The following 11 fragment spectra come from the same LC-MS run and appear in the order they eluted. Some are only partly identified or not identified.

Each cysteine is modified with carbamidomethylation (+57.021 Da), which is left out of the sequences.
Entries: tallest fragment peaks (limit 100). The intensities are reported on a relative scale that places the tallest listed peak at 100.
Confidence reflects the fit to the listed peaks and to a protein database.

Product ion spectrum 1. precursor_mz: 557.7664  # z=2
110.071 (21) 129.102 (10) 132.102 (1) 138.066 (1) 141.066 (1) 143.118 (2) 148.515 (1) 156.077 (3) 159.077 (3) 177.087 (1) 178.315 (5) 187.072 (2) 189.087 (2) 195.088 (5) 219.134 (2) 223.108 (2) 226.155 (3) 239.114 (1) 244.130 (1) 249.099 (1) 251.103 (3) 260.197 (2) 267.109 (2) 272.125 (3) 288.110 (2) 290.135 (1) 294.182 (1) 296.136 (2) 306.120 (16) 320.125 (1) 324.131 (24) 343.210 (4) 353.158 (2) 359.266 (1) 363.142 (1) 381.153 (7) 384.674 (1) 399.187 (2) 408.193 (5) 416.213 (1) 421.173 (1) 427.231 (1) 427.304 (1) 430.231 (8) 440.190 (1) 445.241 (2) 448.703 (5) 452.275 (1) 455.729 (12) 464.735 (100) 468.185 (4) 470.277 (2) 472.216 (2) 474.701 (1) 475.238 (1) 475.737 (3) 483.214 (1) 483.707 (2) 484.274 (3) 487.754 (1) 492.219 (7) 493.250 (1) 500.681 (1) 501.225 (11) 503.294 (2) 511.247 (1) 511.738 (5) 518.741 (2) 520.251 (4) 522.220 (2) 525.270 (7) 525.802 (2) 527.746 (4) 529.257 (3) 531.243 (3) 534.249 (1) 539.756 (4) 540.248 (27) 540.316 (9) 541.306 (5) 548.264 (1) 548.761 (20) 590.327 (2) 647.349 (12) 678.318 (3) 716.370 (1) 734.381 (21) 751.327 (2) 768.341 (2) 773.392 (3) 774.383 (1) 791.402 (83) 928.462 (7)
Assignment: GQ[Deamidated]HGSGSRQSL
P(correct): 99%
Elemental formula: C43H71N17O18; Calculated mass: 1113.5163 Da; Observed mass: 1113.518 Da
Peak labels: 110.071: imm. H, 132.102: y1, 159.077: a2, 187.072: b2, 195.088: internal HG, 219.134: y2, 239.114: internal Q[Deamidated]H-CO, 267.109: internal Q[Deamidated]H, 296.136: a3, 306.120: b3-H2O, 324.131: b3, 353.158: a4, 363.142: b4-H2O, 381.153: b4, 384.674: b8++, 440.190: b9-NH3++, 448.703: b9++, 455.729: y9-H2O++, 464.735: y9++, 468.185: b5, 483.214: b10-H2O++, 483.707: b10-NH3++, 492.219: b10++, 503.294: y4, 520.251: y10-H2O++, 529.257: y10++, 548.761: precursor-H2O++, 590.327: y5, 647.349: y6, 716.370: y7-H2O, 734.381: y7, 768.341: b8, 773.392: y8-H2O, 774.383: y8-NH3, 791.402: y8, 928.462: y9

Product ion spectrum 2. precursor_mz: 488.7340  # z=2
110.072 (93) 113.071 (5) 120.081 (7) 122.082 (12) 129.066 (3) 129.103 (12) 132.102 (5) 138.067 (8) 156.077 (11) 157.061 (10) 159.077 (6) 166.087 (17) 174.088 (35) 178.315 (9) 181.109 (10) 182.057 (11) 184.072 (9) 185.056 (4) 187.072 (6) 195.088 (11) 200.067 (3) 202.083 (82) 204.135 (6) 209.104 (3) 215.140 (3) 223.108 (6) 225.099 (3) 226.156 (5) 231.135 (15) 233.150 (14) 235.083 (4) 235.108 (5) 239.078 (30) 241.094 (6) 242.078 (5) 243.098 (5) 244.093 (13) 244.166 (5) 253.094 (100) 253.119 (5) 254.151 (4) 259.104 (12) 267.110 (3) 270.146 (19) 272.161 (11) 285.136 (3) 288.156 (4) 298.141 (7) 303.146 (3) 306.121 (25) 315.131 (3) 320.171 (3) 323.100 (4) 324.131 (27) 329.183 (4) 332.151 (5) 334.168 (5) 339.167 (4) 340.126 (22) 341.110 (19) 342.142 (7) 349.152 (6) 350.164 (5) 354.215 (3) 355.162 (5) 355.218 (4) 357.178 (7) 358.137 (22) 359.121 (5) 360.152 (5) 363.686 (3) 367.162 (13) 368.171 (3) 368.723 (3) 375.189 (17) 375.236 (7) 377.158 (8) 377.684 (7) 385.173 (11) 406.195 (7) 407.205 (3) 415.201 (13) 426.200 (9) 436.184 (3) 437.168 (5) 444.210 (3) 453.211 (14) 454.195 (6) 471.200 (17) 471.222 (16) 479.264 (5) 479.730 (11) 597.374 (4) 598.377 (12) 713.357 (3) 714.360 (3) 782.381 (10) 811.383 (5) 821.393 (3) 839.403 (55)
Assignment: HGSRQTSGF
P(correct): 75%
Alternatives: something unlisted (25%)
Observed mass: 975.453 Da
Peak labels: 110.072: imm. H, 120.081: imm. F, 166.087: y1, 195.088: b2, 223.108: y2, 334.168: b6++, 377.684: b7++, 406.195: b8++, 479.730: precursor-H2O++, 782.381: y7, 811.383: b8, 821.393: y8-H2O, 839.403: y8

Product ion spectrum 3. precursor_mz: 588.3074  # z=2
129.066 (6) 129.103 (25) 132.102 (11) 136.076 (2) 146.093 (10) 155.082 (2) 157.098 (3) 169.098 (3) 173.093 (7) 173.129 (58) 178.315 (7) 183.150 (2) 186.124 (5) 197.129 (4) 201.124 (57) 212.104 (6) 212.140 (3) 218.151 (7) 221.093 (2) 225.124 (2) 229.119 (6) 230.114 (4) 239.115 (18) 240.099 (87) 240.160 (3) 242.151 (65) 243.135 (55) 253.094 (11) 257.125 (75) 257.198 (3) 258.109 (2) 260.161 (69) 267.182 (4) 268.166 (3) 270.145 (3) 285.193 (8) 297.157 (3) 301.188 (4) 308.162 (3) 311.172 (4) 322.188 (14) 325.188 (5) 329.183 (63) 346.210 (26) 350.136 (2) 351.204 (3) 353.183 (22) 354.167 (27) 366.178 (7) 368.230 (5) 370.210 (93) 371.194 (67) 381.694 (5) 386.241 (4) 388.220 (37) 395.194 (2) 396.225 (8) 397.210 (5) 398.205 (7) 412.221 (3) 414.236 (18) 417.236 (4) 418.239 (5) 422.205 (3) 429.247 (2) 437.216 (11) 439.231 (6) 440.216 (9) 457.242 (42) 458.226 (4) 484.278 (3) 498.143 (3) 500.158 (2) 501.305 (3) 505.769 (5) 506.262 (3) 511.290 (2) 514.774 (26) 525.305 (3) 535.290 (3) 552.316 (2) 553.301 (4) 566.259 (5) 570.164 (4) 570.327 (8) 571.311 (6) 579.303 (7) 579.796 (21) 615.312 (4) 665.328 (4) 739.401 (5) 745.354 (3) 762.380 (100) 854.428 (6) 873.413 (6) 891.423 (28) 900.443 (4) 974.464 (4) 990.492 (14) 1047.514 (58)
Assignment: KGVEPVEDRF
P(correct): 99%
Elemental formula: C52H82N14O17; Calculated mass: 1174.5982 Da; Observed mass: 1174.600 Da; Cleavage: one end was not made by the enzyme
Peak labels: 169.098: b2-NH3, 186.124: b2, 257.198: a3, 267.182: b3-H2O, 268.166: b3-NH3, 285.193: b3, 322.188: y2, 381.694: y6++, 386.241: a4, 396.225: b4-H2O, 397.210: b4-NH3, 414.236: b4, 437.216: y3, 505.769: b9++, 511.290: b5, 566.259: y4, 579.303: precursor-H2O++, 579.796: precursor-NH3++, 665.328: y5, 739.401: b7, 745.354: y6-NH3, 762.380: y6, 854.428: b8, 873.413: y7-H2O, 891.423: y7, 990.492: y8, 1047.514: y9

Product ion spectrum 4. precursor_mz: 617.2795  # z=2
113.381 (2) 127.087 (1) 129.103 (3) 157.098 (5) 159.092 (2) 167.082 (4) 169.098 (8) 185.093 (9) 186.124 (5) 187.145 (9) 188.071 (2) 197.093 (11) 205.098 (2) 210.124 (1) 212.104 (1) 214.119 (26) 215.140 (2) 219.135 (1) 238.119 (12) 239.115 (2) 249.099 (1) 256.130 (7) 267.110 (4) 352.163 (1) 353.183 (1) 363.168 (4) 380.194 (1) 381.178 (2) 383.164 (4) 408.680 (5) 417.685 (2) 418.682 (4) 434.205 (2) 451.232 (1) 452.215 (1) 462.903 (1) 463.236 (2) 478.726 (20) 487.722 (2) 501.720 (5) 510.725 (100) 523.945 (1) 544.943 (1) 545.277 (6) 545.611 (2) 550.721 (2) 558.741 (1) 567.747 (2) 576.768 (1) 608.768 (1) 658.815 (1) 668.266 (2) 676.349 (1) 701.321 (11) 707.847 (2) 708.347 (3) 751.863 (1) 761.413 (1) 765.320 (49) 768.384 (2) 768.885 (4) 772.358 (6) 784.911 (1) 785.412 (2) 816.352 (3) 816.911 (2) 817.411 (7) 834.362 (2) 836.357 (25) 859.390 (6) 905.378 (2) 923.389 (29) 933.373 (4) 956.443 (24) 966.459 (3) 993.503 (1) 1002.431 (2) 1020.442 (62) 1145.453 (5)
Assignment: VNPSAPRCM[Oxidation]W
P(correct): 99%
Elemental formula: C52H80N16O15S2; Calculated mass: 1232.5430 Da; Observed mass: 1232.544 Da; Cleavage: one end was not made by the enzyme
Peak labels: 157.098: internal PS-CO, 159.092: imm. W, 167.082: internal PS-H2O, 169.098: internal AP, 185.093: internal PS, 186.124: a2, 197.093: b2-NH3, 205.098: y1, 212.104: internal NP, 214.119: b2, 238.119: internal PSA-H2O, 256.130: internal PSA, 353.183: internal PSAP, 380.194: b4-H2O, 381.178: b4-NH3, 383.164: y5++, 418.682: y6++, 451.232: b5-H2O, 452.215: b5-NH3, 478.726: y8-CH4SO++, 501.720: y8-H2O++, 510.725: y8++, 558.741: y9-H2O++, 567.747: y9++, 608.768: precursor-NH3++, 668.266: y4, 701.321: y5-CH4SO, 765.320: y5, 772.358: y6-CH4SO, 836.357: y6, 859.390: y7-CH4SO, 905.378: y7-H2O, 923.389: y7, 956.443: y8-CH4SO, 1002.431: y8-H2O, 1020.442: y8

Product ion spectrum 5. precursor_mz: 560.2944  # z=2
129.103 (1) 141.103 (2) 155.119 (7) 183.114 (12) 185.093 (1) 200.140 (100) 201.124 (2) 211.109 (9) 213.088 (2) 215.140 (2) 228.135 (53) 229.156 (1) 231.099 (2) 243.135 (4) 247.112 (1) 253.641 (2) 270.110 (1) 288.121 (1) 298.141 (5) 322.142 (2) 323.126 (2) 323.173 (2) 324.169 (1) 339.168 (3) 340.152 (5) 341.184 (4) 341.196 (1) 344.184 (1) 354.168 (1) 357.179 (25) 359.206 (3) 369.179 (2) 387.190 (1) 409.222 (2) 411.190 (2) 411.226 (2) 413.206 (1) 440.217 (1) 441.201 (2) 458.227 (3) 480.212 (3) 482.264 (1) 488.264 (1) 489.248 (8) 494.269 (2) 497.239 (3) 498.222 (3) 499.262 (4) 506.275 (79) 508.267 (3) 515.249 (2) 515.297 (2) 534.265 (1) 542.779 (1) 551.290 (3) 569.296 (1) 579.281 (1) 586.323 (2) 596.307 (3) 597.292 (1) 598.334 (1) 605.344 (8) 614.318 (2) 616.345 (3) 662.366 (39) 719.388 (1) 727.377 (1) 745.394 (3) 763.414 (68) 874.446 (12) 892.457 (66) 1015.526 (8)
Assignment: NLETGVPSRF
P(correct): 99%
Elemental formula: C49H78N14O16; Calculated mass: 1118.5720 Da; Observed mass: 1118.574 Da; Cleavage: one end was not made by the enzyme
Peak labels: 185.093: internal PS, 200.140: a2, 211.109: b2-NH3, 213.088: internal ET-H2O, 215.140: internal LE-CO, 228.135: b2, 231.099: internal ET, 243.135: internal LE, 270.110: internal ETG-H2O, 288.121: internal ETG, 323.173: y6-NH3++, 339.168: b3-H2O, 340.152: b3-NH3, 341.184: internal GVPS, 341.196: internal PSR, 344.184: internal LET, 357.179: b3, 387.190: internal ETGV, 409.222: y3, 440.217: b4-H2O, 441.201: b4-NH3, 458.227: b4, 488.264: y4-H2O, 489.248: y4-NH3, 494.269: y9-H2O++, 497.239: b5-H2O, 498.222: b5-NH3, 506.275: y4, 515.249: b5, 551.290: precursor-H2O++, 586.323: a6, 596.307: b6-H2O, 597.292: b6-NH3, 605.344: y5, 614.318: b6, 662.366: y6, 763.414: y7, 874.446: y8-H2O, 892.457: y8

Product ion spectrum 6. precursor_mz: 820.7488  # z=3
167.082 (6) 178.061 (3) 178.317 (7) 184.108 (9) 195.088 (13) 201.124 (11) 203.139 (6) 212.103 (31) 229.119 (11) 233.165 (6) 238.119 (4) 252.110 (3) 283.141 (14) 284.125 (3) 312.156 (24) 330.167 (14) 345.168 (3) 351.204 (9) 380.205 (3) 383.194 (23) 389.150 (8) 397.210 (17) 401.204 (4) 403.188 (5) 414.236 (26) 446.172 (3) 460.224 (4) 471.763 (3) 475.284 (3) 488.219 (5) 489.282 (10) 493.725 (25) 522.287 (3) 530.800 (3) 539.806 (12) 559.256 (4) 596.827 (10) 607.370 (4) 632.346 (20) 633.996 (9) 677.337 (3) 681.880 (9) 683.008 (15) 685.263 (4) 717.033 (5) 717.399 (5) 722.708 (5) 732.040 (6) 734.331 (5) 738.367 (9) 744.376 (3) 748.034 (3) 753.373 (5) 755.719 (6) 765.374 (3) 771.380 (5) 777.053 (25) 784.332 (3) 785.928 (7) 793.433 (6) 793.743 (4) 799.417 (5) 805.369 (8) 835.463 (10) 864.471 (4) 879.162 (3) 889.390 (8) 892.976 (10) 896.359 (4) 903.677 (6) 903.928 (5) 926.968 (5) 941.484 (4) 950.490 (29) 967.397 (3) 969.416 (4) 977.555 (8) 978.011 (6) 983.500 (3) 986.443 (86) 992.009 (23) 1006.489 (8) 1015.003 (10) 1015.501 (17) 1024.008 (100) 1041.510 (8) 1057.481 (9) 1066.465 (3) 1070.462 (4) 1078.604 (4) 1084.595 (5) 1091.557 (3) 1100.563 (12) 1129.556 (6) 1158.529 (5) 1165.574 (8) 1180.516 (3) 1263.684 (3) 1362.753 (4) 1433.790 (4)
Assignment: GHGKKVADALTNAVAHVDDM[Oxidation]PNAL
P(correct): 99%
Elemental formula: C104H170N32O35S; Calculated mass: 2459.2227 Da; Observed mass: 2459.225 Da; Cleavage: one end was not made by the enzyme
Peak labels: 195.088: b2, 203.139: y2, 252.110: b3, 283.141: internal PNA, 380.205: b4, 397.210: y4-NH3, 401.204: internal DALT, 414.236: y4, 489.282: b10++, 530.800: b11-H2O++, 539.806: b11++, 596.827: b12++, 607.370: b6, 632.346: b13++, 681.880: b14++, 717.399: b15++, 785.928: b16++, 793.433: b8, 799.417: precursor-CH4SO+++, 835.463: b17++, 864.471: b9, 892.976: b18++, 941.484: b19-H2O++, 950.490: b19++, 977.555: b10, 1015.003: b20-H2O++, 1015.501: b20-NH3++, 1024.008: b20++, 1078.604: b11, 1129.556: b22++, 1263.684: b13, 1362.753: b14, 1433.790: b15

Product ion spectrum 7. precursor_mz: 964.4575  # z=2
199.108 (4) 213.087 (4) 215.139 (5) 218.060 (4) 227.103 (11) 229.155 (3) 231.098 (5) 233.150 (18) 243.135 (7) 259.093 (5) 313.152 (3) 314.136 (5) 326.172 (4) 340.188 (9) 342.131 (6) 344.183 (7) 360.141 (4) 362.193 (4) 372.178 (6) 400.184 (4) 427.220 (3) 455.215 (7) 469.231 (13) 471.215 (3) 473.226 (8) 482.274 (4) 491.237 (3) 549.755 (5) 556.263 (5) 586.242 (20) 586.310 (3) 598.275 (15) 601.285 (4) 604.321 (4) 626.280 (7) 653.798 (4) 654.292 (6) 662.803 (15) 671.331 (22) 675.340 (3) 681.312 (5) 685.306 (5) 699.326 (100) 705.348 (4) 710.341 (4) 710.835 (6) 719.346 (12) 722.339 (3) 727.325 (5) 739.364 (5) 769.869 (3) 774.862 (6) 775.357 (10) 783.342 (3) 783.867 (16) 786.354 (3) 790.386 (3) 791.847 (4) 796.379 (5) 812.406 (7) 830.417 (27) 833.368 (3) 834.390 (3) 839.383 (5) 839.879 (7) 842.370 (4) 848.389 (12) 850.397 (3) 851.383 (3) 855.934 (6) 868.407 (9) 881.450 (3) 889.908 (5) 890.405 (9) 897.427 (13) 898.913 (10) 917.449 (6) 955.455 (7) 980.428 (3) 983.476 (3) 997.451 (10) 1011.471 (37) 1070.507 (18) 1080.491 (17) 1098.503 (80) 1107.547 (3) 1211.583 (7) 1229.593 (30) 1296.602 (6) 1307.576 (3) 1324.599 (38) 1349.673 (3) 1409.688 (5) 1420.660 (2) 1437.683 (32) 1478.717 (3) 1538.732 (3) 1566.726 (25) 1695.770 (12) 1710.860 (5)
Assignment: GCPRDIPTNSPELEETL
P(correct): 99%
Elemental formula: C80H130N22O31S; Calculated mass: 1926.8993 Da; Observed mass: 1926.900 Da; Cleavage: one end was not made by the enzyme
Peak labels: 199.108: internal PT, 213.087: internal ET-H2O, 215.139: y2-H2O, 218.060: b2, 227.103: internal PE, 231.098: internal ET, 233.150: y2, 243.135: internal EL, 259.093: internal EE, 313.152: internal PTN, 314.136: internal SPE, 326.172: internal DIP, 340.188: internal PEL, 342.131: internal EET-H2O, 344.183: y3-H2O, 360.141: internal EET, 362.193: y3, 372.178: internal ELE, 400.184: internal PTNS, 427.220: internal DIPT, 469.231: internal PELE, 471.215: b4, 473.226: y4-H2O, 482.274: internal PRDI, 491.237: y4, 549.755: b10++, 586.242: b5, 586.310: y5-H2O, 598.275: internal PELEE, 604.321: y5, 626.280: internal PTNSPE, 653.798: b12-H2O++, 654.292: b12-NH3++, 662.803: b12++, 671.331: a6, 681.312: b6-H2O, 699.326: b6, 710.341: b13-H2O++, 710.835: b13-NH3++, 719.346: b13++, 774.862: b14-H2O++, 775.357: b14-NH3++, 783.867: b14++, 796.379: b7, 812.406: y7-H2O, 830.417: y7, 839.383: b15-H2O++, 839.879: b15-NH3++, 848.389: b15++, 855.934: y15++, 889.908: b16-H2O++, 890.405: b16-NH3++, 897.427: b8, 898.913: b16++, 917.449: y8, 955.455: precursor-H2O++, 983.476: a9, 1011.471: b9, 1070.507: a10, 1080.491: b10-H2O, 1098.503: b10, 1211.583: y11-H2O, 1229.593: y11, 1296.602: a12, 1307.576: b12-NH3, 1324.599: b12, 1409.688: a13, 1420.660: b13-NH3, 1437.683: b13, 1538.732: a14, 1566.726: b14, 1695.770: b15, 1710.860: y15

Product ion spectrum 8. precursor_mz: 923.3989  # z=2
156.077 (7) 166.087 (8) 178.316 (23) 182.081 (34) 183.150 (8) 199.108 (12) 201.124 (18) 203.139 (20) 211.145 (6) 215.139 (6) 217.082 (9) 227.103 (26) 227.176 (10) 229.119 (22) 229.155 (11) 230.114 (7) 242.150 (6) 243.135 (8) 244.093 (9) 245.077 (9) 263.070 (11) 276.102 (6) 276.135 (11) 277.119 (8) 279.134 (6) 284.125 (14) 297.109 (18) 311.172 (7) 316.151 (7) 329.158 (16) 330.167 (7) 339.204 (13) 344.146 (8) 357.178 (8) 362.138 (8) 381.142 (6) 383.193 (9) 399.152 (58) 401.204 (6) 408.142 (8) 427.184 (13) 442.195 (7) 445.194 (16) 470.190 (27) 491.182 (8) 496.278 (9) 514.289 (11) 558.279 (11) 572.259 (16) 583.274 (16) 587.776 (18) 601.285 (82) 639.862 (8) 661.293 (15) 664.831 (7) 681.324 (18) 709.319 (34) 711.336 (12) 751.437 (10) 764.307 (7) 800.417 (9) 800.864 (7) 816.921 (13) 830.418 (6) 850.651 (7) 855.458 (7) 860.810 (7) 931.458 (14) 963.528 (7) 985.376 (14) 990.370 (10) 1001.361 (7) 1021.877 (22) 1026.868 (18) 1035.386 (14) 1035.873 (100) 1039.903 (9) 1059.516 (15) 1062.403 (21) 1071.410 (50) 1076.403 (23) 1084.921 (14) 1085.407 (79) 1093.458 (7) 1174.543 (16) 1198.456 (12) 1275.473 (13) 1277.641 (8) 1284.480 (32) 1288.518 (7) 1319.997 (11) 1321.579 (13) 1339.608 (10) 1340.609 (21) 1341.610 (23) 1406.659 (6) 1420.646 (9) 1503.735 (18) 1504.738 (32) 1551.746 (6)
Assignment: LDSELKNMQDM[Oxidation]VEDY
P(correct): 99%
Elemental formula: C76H120N18O31S2; Calculated mass: 1844.7808 Da; Observed mass: 1844.783 Da; Cleavage: one end was not made by the enzyme
Peak labels: 182.081: y1, 201.124: a2, 229.119: b2, 297.109: y2, 316.151: b3, 408.142: y3-H2O, 427.184: b4-H2O, 445.194: b4, 558.279: b5, 587.776: b10++, 661.293: b11++, 800.417: b7, 931.458: b8, 1059.516: b9, 1174.543: b10, 1288.518: y10, 1321.579: b11, 1420.646: b12

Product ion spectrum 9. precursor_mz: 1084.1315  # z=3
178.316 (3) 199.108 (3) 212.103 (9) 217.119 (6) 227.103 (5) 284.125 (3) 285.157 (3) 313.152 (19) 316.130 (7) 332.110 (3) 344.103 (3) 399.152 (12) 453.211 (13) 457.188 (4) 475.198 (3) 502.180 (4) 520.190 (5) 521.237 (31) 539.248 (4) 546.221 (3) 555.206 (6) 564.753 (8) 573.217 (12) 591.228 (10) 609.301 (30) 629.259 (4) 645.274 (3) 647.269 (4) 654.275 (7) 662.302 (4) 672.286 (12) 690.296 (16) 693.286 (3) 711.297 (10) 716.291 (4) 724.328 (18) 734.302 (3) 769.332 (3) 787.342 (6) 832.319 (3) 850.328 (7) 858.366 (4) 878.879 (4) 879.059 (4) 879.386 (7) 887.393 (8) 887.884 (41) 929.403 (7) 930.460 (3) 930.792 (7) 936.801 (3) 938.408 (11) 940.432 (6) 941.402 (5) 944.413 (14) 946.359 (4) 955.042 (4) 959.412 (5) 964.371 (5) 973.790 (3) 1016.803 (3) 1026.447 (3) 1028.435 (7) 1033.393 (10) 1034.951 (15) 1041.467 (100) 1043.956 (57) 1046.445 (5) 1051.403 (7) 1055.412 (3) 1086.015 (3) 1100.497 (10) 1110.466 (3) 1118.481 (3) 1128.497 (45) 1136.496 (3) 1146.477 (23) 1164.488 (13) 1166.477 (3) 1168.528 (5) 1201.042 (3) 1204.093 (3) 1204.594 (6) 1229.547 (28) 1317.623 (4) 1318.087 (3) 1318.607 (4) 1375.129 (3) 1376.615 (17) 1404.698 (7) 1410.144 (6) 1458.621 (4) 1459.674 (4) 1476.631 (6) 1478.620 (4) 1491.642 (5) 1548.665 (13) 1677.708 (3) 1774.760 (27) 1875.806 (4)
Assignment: TSSEDAVCGGSLPNTPEGNFTSPGYDGVRN[Deamidated]Y picked at isotope +1
P(correct): 90%
Elemental formula: C136H201N37O54S; Calculated mass: 3248.3840 Da; Observed mass: 3249.373 Da (M+1 peak)
Peak labels: 199.108: internal TP, 212.103: internal PN, 227.103: internal PE, 284.125: internal PEG, 313.152: internal PNT, 332.110: internal SED, 453.211: y3, 502.180: b5-H2O, 520.190: b5, 521.237: y9++, 539.248: internal PNTPE, 564.753: y10++, 573.217: b6-H2O, 591.228: b6, 609.301: y5, 662.302: a7, 672.286: b7-H2O, 690.296: b7, 724.328: y6, 832.319: b8-H2O, 850.328: b8, 878.879: y16-NH3++, 879.386: y16-NH3++ 13C, 887.393: y7, 929.403: y17-NH3++, 944.413: y8, 946.359: b10-H2O, 964.371: b10, 1033.393: b11-H2O, 1034.951: y19-NH3++, 1041.467: y9, 1051.403: b11, 1128.497: y10, 1136.496: a12, 1146.477: b12-H2O, 1164.488: b12, 1229.547: y11, 1376.615: y12, 1458.621: b15-H2O, 1476.631: b15

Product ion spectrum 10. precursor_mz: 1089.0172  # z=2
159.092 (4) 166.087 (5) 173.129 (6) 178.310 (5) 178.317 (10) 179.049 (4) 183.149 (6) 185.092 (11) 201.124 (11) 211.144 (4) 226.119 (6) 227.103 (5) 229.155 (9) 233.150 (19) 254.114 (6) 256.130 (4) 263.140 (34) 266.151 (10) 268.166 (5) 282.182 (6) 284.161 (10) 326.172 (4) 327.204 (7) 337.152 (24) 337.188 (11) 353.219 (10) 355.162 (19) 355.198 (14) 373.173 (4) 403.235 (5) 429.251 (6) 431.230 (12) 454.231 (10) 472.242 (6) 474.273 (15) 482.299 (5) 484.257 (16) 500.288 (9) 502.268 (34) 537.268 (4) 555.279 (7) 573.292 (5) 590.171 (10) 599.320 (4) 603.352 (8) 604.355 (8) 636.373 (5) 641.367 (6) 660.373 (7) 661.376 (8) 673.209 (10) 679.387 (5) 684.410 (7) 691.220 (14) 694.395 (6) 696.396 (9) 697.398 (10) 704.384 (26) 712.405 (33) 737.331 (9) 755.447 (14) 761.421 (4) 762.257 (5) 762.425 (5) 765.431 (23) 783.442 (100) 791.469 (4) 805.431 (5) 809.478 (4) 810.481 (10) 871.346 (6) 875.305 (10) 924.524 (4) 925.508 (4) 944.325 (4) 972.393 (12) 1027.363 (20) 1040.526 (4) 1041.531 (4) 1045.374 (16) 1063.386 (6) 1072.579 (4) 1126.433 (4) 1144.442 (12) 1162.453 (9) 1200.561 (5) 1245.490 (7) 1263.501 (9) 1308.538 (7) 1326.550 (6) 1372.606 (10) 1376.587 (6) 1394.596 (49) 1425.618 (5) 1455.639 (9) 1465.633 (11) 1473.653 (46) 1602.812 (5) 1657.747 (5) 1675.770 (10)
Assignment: APSVFPLAPCCGDTPSSTVTL
P(correct): 99%
Elemental formula: C94H149N23O32S2; Calculated mass: 2176.0180 Da; Observed mass: 2176.020 Da; Cleavage: one end was not made by the enzyme
Peak labels: 173.129: internal TV-CO, 183.149: internal PL-CO, 185.092: internal PS, 201.124: internal TV, 211.144: internal PL, 233.150: y2, 256.130: b3, 266.151: internal PSV-H2O, 282.182: internal PLA, 284.161: internal PSV, 327.204: a4, 337.188: b4-H2O, 355.198: b4, 373.173: internal TPSS, 429.251: internal FPLA, 431.230: internal PSVF, 472.242: internal PSSTV, 474.273: a5, 484.257: b5-H2O, 502.268: b5, 573.292: internal PSSTVT, 590.171: internal PCCGD, 599.320: b6, 641.367: internal PSVFPL, 684.410: a7, 691.220: internal PCCGDT, 694.395: b7-H2O, 704.384: y7, 712.405: b7, 755.447: a8, 765.431: b8-H2O, 783.442: b8, 805.431: y8, 1040.526: b10, 1041.531: b10 13C, 1200.561: b11, 1372.606: b13, 1376.587: y13-H2O, 1394.596: y13, 1455.639: b14-H2O, 1465.633: y14, 1473.653: b14, 1657.747: b16, 1675.770: y16

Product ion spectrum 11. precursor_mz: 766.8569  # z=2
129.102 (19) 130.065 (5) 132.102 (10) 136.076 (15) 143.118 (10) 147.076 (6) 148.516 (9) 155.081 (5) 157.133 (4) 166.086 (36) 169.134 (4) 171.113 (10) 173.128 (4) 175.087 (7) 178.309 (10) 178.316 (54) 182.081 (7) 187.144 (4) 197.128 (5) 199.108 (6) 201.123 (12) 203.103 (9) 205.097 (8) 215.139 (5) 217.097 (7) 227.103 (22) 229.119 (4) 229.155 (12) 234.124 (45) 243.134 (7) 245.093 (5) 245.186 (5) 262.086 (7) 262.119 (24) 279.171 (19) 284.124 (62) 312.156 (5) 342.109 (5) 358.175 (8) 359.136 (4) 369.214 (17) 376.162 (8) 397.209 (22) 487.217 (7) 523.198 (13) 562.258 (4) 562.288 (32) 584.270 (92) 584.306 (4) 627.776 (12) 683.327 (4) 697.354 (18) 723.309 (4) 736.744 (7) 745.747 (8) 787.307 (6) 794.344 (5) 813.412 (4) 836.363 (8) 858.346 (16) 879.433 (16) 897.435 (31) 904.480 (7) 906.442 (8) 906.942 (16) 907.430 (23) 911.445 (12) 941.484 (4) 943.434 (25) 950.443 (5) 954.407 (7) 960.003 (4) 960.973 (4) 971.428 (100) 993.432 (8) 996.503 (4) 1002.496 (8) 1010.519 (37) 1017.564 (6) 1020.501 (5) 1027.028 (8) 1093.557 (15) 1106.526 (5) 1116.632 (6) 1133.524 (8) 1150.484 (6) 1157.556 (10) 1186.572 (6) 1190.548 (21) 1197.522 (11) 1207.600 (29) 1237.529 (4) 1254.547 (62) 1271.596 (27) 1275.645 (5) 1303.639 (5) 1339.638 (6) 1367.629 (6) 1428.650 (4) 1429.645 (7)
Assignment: NFNM[Oxidation]LEALPEGLF + a sodium ion in place of a proton (+21.982 Da) (site open)
P(correct): 90%
Observed mass: 1531.699 Da
Peak labels: 166.086: y1, 234.124: a2, 245.093: b2-NH3, 262.119: b2, 279.171: y2, 359.136: b3-NH3, 376.162: b3, 487.217: y4, 523.198: b4, 584.270: y5, 697.354: y6, 836.363: b7, 897.435: y8, 1010.519: y9, 1093.557: y10-CH4SO, 1133.524: b10-CH4SO, 1157.556: y10, 1190.548: b11-CH4SO, 1197.522: b10, 1207.600: y11-CH4SO, 1237.529: b11-NH3, 1254.547: b11, 1271.596: y11, 1303.639: b12-CH4SO, 1339.638: a12, 1367.629: b12

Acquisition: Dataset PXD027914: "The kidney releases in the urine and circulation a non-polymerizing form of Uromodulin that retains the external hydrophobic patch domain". Origin (species): Homo sapiens. Experimental condition: method: Orbitrap Fusion Lumos, chymotrypsin digest, EThcD. Digest: chymotrypsin. Fragmentation type: HCD.